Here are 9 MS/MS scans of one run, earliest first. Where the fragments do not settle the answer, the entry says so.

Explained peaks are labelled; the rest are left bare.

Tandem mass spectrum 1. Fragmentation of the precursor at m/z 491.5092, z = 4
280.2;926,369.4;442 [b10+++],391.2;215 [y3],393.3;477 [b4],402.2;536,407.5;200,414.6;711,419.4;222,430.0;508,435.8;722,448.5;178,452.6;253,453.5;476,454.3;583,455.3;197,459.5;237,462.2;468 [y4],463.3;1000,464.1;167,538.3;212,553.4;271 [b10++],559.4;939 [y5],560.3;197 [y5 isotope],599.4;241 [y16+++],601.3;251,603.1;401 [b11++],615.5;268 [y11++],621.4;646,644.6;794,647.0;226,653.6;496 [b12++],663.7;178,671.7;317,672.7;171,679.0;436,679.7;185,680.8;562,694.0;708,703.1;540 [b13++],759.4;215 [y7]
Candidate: PASHIEVPHHVTVPATDR
Confidence in the match: almost certain
Alternatives: none
PTMs: none
Molecular formula: C86H135N27O26
Precursor error: +0.3 ppm
From protein: Pyruvate dehydrogenase [NADP(+)], mitochondrial (PNO, Q94IN5)
Precursor neutral mass: 1962.008 Da

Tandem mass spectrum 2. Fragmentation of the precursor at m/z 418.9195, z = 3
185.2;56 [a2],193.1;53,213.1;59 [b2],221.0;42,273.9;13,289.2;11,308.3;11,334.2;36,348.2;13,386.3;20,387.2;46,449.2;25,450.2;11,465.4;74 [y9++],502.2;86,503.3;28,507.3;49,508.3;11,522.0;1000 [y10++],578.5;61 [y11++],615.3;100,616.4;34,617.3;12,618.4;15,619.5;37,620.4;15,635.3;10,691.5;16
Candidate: VIISAPGKGD[Carbamidomethyl]LK
Confidence in the match: less likely
Alternatives: VIISAPGK[Carbamidomethyl]GDLK (less likely)
Too few site-determining ions to place the modification firmly.
Precursor neutral mass: 1253.737 Da

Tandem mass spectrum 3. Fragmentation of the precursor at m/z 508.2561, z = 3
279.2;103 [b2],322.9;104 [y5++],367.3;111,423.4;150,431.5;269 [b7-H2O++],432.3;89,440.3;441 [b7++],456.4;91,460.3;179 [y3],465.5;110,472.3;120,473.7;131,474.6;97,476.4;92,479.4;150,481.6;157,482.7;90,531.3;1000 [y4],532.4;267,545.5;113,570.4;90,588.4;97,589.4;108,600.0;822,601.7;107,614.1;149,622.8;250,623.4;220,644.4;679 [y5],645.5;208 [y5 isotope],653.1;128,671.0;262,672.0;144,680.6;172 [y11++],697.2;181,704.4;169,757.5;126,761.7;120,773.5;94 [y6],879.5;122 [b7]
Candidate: YDKTNQELAD[Carbamidomethyl]LR
Confidence in the match: more likely than not
Alternatives: none
Precursor neutral mass: 1521.746 Da

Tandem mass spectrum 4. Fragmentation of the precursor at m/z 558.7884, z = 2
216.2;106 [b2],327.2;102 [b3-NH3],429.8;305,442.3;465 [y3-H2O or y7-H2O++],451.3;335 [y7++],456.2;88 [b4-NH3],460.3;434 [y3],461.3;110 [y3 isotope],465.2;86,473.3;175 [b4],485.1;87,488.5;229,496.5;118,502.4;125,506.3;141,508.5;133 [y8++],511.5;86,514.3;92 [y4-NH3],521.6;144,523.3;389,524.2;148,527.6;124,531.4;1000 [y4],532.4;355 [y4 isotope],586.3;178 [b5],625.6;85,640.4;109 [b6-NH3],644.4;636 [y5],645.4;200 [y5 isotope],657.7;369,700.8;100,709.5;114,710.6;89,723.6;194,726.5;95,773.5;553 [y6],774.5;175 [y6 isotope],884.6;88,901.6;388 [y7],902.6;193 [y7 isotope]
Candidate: TNQELAD[Carbamidomethyl]LR
Confidence in the match: more likely than not
Alternatives: none
Precursor neutral mass: 1115.562 Da

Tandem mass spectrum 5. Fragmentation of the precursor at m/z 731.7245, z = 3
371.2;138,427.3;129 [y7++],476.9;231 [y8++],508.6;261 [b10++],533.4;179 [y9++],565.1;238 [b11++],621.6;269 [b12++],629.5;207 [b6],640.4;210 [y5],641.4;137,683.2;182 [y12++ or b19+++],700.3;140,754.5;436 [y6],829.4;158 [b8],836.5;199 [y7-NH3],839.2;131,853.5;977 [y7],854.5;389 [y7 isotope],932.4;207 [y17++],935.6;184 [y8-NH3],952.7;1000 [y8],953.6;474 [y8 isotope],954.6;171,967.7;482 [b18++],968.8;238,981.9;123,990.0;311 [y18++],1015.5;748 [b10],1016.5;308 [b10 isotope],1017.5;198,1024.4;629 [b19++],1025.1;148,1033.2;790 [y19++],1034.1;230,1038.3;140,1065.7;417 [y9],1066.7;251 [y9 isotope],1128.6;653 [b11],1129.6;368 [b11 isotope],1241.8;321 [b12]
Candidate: KSDANLAEADIIVVNGH[Carbamidomethyl]EIK
Confidence in the match: about even
Alternatives: KSDANLAEADIIVVNGHE[Carbamidomethyl]IK (less likely)
Too few site-determining ions to place the modification firmly.
Precursor neutral mass: 2192.152 Da

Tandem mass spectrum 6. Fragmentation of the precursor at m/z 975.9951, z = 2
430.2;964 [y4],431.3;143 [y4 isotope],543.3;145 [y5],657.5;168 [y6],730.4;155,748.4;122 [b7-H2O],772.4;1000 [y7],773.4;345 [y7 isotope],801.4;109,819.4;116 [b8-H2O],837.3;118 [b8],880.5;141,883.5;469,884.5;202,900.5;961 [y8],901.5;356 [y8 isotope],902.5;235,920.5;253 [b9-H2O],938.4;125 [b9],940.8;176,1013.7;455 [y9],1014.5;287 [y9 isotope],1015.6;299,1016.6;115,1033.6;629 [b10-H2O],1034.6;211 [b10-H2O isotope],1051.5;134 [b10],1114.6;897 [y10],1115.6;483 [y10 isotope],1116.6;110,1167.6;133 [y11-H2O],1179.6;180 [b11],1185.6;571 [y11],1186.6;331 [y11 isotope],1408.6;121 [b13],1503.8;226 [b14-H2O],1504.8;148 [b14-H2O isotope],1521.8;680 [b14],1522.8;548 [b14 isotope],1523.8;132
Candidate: SSIYDSLATLQN[Deamidated]NLPGEK
Confidence in the match: more likely than not
Alternatives: SSIYDSLATLQNN[Deamidated]LPGEK (less likely)
Too few site-determining ions to place the modification firmly.
From protein: Glyceraldehyde-3-phosphate dehydrogenase (gapC, Q43311)
Precursor neutral mass: 1949.976 Da

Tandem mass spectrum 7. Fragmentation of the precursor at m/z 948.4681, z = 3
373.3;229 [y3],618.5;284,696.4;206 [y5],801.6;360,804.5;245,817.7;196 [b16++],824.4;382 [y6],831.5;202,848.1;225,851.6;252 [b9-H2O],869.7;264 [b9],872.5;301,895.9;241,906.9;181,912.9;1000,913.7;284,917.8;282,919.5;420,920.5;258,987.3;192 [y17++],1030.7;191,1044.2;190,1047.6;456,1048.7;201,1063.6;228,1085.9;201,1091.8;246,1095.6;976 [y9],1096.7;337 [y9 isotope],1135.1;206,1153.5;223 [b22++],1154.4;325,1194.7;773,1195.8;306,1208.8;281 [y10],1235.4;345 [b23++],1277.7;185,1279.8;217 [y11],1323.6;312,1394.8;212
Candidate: TIGSVNVVVATYNDEALGDVQC[Carbamidomethyl]YPEK at M+2
Confidence in the match: highly likely
Alternatives: none
PTMs: carbamidomethylation on C22
Molecular formula: C123H193N31O44S
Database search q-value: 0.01
From protein: Elongation factor 2 (EF2, Q9M655)
Precursor neutral mass: 2842.382 Da (M+2 peak)

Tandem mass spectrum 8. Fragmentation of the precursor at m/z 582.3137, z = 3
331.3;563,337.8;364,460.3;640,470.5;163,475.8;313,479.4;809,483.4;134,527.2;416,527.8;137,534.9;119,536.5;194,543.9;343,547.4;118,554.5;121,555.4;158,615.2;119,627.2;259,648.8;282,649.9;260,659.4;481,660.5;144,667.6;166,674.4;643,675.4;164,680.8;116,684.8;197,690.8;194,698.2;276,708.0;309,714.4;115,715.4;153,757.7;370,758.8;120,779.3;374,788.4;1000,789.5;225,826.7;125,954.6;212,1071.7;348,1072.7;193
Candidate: unidentified
Precursor neutral mass: 1743.919 Da

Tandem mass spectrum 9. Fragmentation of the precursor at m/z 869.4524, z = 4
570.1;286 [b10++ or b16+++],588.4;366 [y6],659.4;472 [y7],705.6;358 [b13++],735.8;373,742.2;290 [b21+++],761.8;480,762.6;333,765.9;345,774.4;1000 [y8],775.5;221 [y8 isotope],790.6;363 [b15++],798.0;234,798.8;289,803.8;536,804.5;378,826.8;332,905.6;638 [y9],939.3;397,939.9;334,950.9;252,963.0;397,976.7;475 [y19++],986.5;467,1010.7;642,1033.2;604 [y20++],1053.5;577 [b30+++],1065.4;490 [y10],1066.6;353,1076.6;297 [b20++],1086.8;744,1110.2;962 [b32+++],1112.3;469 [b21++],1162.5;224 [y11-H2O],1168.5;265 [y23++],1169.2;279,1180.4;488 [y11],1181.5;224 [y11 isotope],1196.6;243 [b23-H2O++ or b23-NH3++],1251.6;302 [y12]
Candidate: YSLKPIADHLGTLLGKPVTFAADC[Carbamidomethyl]MDAAAEVAK at M+1
Confidence in the match: highly likely
Alternatives: none
PTMs: carbamidomethylation on C24
Molecular formula: C155H249N39O47S2
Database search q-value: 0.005
From protein: Phosphoglycerate kinase (PGKS, Q66PT2)
Precursor neutral mass: 3473.780 Da (M+1 peak)

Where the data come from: Source organism: Euglena gracilis. Flagella released by ethanol treatment and collected by differential centrifugation; pellicle isolated by sonication and sucrose gradient; whole cell lysate by sonication. Short in-gel SDS-PAGE with tryptic digest; nano LC-MS/MS on Orbitrap Velos Pro. Experimental condition: strain: Z1; medium: Hutner's medium; material: flagellar fraction. Proteins were proteolysed with trypsin. Fragmentation by CID; spectra measured on LTQ Orbitrap Velos. Low-resolution MS/MS; allow 0.5 m/z on fragment masses.